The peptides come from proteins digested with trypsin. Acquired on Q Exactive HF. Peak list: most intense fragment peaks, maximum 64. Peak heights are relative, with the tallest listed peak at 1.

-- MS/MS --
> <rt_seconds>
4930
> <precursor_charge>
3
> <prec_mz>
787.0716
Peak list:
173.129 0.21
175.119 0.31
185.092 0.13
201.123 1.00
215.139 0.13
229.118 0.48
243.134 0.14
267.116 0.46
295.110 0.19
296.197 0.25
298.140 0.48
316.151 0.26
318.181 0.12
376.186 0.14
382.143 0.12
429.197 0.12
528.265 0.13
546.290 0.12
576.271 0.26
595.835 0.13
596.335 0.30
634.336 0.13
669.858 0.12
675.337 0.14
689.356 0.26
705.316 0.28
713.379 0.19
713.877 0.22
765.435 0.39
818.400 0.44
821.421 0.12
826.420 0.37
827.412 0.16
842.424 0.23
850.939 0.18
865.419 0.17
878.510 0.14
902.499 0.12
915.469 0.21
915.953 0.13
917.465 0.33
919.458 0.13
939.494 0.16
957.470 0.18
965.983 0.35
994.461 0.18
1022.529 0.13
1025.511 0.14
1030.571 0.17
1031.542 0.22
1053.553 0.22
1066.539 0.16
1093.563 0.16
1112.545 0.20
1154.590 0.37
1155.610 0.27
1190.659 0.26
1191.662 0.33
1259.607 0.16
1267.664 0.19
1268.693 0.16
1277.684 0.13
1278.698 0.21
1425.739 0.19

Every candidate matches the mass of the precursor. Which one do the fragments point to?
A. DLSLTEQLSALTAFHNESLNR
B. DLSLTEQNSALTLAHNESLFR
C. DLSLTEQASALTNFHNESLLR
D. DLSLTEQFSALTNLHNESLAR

D = DLSLTEQFSALTNLHNESLAR. Matching b and y ions: 7 for A, 8 for B, 7 for C and 18 for D.

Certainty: confident, 99%
Peaks accounted for: y(1) 175.119, y(6) 689.356, y(7) 826.420, y(8) 939.494, y(9) 1053.553, y(10) 1154.590, y(11) 1267.664, y(11)²⁺ 634.336, y(12)²⁺ 669.858, y(13) 1425.739, y(13)²⁺ 713.379, y(15)²⁺ 850.939, y(16)²⁺ 915.469, y(17)²⁺ 965.983, y(18)²⁺ 1022.529, b(2) 229.118, b(3) 316.151, b(17)²⁺ 957.470, y(15)-NH3²⁺ 842.424, b(3)-H2O 298.140, b(15)-NH3²⁺ 827.412, a(2) 201.123, internal LT 215.139, y(13)²⁺ 13C 713.877